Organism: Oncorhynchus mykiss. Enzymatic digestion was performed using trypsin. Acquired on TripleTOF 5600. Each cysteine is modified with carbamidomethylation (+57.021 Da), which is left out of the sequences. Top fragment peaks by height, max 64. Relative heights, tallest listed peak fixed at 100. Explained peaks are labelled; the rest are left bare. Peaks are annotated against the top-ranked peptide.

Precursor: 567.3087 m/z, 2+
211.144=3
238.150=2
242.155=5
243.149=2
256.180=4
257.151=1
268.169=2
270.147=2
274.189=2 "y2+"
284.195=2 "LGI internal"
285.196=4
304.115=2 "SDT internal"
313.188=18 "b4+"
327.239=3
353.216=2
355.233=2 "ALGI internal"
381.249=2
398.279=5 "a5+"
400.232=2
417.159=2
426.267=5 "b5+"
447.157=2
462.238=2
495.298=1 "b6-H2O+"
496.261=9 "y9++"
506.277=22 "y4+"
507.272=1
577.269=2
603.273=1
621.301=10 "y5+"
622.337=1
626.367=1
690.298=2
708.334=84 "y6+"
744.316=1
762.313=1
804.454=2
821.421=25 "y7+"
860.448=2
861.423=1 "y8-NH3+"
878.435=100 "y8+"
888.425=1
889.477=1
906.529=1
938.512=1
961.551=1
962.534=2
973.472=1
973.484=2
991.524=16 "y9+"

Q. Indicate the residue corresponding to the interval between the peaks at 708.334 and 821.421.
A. The step is 113.087; leucine or isoleucine (L/I) has residue mass 113.084 and matches it.

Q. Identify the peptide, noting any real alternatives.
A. AALGISDTMVR
Certainty: very likely

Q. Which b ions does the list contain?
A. b4 and b5.

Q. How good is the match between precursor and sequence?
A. Computed m/z 567.3028, giving +10.4 ppm error.